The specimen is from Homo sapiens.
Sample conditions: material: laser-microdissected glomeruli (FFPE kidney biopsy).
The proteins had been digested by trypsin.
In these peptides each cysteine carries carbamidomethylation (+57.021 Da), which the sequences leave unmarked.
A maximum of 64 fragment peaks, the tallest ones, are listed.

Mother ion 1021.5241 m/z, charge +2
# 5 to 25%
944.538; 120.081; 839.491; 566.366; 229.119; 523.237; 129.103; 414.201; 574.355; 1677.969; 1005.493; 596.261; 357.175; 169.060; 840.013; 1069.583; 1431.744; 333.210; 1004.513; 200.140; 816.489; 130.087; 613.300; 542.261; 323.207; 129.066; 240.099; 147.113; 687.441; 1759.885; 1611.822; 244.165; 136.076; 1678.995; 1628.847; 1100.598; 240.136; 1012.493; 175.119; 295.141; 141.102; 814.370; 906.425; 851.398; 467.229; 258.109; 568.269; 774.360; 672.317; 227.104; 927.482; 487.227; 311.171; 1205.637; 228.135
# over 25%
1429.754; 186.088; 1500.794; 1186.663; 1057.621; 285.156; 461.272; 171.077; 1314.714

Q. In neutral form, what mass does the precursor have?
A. The expression (m/z − 1.00728) × 2 evaluates to 2041.034 Da.

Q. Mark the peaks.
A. y12+ 1429.754 | b2+ 186.088 | y13+ 1500.794 | y10+ 1186.663 | y9+ 1057.621 | b3+ 285.156 | y4+ 461.272 | y11+ 1314.714 | y8+ 944.538 | int(VE) 229.119 | y1-H2O+ 129.103 | b4+ 414.201 | y5+ 574.355 | b6-NH3+ 596.261 | int(QVE) 357.175 | b2-NH3+ 169.060 | y3+ 333.210 | int(QV-CO) 200.140 | y7+ 816.489 | y1-NH3+ 130.087 | b6+ 613.300 | b5+ 542.261 | int(EQ-H2O) 240.099 | y1+ 147.113 | y6+ 687.441 | y14-NH3+ 1611.822 | y14+ 1628.847 | int(EQ) 258.109 | int(QV) 228.135

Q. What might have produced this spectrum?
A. GQVEQAN[Deamidated]QELQELIQSVK
Posterior probability: 0.95
Other candidates: GQVEQANQ[Deamidated]ELQELIQSVK [0.05]

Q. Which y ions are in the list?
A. y1, y3, y4, y5, y6, y7, y8, y9, y10, y11, y12, y13 and y14.

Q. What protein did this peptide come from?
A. Laminin subunit beta-2 (LAMB2, P55268), residues 1503 to 1520.

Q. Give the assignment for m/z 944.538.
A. Identity of m/z 944.538: y8+ - the last 8 residues (QELIQSVK), charge 1+.

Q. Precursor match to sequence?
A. The mass error is +0.4 ppm, as the calculated m/z is 1021.5237.